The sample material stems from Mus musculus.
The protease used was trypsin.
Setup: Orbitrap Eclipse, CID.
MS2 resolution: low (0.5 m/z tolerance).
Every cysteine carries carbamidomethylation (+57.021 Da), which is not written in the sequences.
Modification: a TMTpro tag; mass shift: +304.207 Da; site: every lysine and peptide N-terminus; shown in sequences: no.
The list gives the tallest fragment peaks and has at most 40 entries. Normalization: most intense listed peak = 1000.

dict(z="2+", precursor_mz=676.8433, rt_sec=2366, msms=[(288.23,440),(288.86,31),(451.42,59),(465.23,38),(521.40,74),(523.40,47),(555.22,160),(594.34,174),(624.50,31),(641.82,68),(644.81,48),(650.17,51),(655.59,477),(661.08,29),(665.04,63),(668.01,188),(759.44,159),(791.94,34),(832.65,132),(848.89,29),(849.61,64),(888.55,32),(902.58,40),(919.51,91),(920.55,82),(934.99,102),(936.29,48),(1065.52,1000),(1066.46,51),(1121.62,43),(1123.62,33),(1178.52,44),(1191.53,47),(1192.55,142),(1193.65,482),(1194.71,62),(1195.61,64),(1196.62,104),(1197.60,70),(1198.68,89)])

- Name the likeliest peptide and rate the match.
  CEPASTDLR
Match confidence: very likely, 95%

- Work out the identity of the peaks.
  1065.52 -> b7 | 288.23 -> y2 | 668.01 -> parent-H2O++ | 594.34 -> b2 | 759.44 -> y7 | 1066.46 -> b7 13C | 1178.52 -> b8 | 465.23 -> b1 | 888.55 -> y8

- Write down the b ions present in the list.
  b1, b2, b7 and b8.

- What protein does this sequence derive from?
  SH3-containing GRB2-like protein 3-interacting protein 1 (Sgip1, Q8VD37), residues 674 to 682.